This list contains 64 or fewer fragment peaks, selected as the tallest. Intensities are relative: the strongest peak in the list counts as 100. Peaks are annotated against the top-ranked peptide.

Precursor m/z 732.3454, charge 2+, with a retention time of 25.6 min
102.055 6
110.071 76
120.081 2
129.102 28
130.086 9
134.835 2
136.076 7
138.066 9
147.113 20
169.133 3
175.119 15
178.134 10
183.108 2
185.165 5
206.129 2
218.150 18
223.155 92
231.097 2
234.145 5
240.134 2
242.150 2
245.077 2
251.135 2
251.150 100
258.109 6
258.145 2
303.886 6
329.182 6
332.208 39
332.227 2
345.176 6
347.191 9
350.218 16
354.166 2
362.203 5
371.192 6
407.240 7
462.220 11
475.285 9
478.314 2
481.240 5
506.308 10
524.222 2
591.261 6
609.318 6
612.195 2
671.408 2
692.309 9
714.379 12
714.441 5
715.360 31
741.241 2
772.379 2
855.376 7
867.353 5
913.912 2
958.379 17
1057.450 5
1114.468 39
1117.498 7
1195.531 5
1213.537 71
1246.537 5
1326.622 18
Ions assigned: 147.11: y1 | 218.15: y2 | 347.19: y3 | 462.22: y4 | 591.26: y5 | 692.31: y6 | 855.38: y7 | 958.38: y8 | 1057.45: y9 | 1114.47: y10 | 1213.54: y11 | 1326.62: y12 | 251.15: b2 | 350.22: b3 | 407.24: b4 | 506.31: b5 | 609.32: b6 | 772.38: b7 | 1117.50: b10 | 1246.54: b11 | 129.10: y1-H2O | 130.09: y1-NH3 | 329.18: y3-H2O | 1195.53: y11-H2O | 332.21: b3-H2O | 223.16: a2 | 478.31: a5 | 231.10: internal-TE | 245.08: internal-ED | 102.06: imm(E) | 110.07: imm(H) | 136.08: imm(Y)
Possible identities:
- HLVGVCYTEDEAK (prob. 99%)
Modified residues: none
Precursor mass error: +0.0 ppm
Backbone bonds with an ion: 12 of 12
Neutral mass: 1462.676 Da

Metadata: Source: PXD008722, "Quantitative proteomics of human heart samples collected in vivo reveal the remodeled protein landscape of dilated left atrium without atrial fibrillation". Sample from Homo sapiens. Sample details: material: right atrium biopsy; clinical group: mitral valve regurgitation; fraction: 9. Enzyme used for proteolysis: trypsin. Precursors were fragmented using HCD; instrument: Q Exactive.